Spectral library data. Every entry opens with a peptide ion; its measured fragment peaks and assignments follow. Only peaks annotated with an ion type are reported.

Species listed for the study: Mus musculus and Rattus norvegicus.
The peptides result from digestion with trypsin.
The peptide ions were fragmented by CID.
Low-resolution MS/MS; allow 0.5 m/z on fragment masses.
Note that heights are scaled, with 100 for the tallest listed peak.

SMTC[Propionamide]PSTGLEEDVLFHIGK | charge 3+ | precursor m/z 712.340
959.20:52 <y17(2+)>
928.57:2 <y8>
908.63:34 <y16(2+)>
821.63:100 <y15(2+)>
714.56:3 <y6>
639.84:21 <y17(3+)>
601.32:3 <y5>
454.33:3 <y4>
320.14:2 <b3>
Probability correct: 90%